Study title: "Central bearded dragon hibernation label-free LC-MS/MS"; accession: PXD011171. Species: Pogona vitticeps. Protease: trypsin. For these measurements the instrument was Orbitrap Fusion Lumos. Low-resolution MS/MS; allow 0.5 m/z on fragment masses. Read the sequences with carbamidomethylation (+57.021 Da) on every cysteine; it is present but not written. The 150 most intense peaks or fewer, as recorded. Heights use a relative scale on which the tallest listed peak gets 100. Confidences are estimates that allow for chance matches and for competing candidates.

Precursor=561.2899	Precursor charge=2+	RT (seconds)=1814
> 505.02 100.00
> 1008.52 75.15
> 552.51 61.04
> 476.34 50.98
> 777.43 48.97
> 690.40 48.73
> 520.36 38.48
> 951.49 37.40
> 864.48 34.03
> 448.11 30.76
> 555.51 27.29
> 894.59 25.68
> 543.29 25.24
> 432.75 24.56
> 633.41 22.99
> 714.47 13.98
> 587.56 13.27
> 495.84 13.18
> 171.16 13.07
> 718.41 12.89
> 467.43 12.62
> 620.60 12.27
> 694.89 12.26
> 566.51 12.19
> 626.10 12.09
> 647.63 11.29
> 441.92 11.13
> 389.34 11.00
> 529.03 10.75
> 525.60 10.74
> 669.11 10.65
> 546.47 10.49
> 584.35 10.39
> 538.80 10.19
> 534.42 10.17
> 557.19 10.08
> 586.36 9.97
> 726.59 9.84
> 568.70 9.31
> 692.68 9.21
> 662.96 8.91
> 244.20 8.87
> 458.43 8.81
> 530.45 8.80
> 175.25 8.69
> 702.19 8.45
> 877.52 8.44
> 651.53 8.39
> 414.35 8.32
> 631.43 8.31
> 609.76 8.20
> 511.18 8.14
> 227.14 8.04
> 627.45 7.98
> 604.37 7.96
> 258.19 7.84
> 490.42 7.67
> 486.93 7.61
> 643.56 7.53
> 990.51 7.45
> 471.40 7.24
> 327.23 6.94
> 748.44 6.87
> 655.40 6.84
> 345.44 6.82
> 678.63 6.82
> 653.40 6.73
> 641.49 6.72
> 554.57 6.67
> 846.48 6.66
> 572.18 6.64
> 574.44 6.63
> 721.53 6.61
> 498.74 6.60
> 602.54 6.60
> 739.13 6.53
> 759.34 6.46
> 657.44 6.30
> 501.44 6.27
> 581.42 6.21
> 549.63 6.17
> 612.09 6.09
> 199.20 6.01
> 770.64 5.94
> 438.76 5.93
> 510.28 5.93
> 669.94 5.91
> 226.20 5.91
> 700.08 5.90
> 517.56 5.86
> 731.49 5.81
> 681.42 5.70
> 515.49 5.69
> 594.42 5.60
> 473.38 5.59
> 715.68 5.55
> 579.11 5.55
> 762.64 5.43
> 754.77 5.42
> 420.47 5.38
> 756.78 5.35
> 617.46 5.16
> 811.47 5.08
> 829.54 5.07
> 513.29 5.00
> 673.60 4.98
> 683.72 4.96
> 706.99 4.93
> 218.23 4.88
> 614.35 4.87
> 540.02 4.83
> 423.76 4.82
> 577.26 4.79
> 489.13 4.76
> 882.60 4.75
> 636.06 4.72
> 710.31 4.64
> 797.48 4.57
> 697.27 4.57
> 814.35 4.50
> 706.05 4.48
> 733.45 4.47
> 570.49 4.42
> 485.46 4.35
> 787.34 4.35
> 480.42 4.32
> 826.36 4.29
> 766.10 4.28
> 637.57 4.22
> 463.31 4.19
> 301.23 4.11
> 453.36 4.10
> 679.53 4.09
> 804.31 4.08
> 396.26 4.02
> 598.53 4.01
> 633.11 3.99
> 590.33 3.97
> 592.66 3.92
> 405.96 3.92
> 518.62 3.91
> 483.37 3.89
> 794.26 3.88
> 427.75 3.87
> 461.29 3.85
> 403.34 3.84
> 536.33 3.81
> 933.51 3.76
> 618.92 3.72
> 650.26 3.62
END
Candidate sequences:
  IGSSSGLGCKR, 0.99
Elemental formula: C44H80N16O16S | Monoisotopic mass: 1120.5659 Da | Share of listed intensity explained: 40% | Source protein: Natriuretic peptides A (NPPA, A0A6J0SMU4) | Location: 160-170 | Species: Pogona vitticeps | Neutral mass: 1120.565 Da | Order not shown by the fragments: C9-K10
Assigned peaks:
b2 171.16
y1 175.25
b3 258.19
b4-18 327.23
y7^2 389.34
y8^2 432.75
y3 463.31
y9^2 476.34
y10^2 505.02
y4 520.36
p-18^2 552.51
b7-18 584.35
y5 633.41
y6 690.40
y7 777.43
y8-18 846.48
y8 864.48
y9-18 933.51
y9 951.49
y10-18 990.51
y10 1008.52